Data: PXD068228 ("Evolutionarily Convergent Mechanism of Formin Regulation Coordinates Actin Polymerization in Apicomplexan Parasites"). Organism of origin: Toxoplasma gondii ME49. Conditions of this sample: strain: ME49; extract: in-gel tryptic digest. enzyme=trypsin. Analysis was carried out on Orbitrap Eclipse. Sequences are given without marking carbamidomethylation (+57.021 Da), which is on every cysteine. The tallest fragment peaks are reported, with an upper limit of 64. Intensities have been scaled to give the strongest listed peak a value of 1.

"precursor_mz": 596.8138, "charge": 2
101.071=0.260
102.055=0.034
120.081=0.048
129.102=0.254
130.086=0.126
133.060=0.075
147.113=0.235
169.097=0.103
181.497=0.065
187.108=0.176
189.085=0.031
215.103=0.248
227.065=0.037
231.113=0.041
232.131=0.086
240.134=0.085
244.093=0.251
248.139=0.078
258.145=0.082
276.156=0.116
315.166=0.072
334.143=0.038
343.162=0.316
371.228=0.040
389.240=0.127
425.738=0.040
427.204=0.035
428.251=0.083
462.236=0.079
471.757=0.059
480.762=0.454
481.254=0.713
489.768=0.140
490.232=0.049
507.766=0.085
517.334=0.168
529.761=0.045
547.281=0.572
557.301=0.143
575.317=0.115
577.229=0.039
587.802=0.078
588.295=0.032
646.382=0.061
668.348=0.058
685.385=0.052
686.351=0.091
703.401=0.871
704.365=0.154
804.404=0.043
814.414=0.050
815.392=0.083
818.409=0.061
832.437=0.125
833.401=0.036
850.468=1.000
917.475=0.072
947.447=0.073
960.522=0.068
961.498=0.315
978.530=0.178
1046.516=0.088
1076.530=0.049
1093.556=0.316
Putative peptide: VDQFGEKLEK
Conf.: 0.99
Alternative assignments: none in contention
PTMs: none
Chemical formula: C53H85N13O18
Calculated monoisotopic mass: 1191.6136 Da
Explained intensity: 80%
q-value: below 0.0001
Protein match: Microtubule-binding protein (TGME49_249990, A0A125YQ73)
Taxon: Toxoplasma gondii
Residues the ladder does not order: none
Ion assignments: {"147.113": "y1", "276.156": "y2", "389.240": "y3", "517.334": "y4", "646.382": "y5", "703.401": "y6", "850.468": "y7", "425.738": "y7^2", "978.530": "y8", "489.768": "y8^2", "1093.556": "y9", "547.281": "y9^2", "215.103": "b2", "343.162": "b3", "490.232": "b4", "917.475": "b8", "1046.516": "b9", "129.102": "y1-18", "130.086": "y1-17", "258.145": "y2-18", "371.228": "y3-18", "685.385": "y6-18", "960.522": "y8-18", "961.498": "y8-17", "480.762": "y8-18^2", "481.254": "y8-17^2", "1076.530": "y9-17", "187.108": "a2", "315.166": "a3", "462.236": "a4", "244.093": "DQ internal", "334.143": "FGE internal", "428.251": "GEKL internal", "101.071": "Imm-Q", "102.055": "Imm-E", "120.081": "Imm-F"}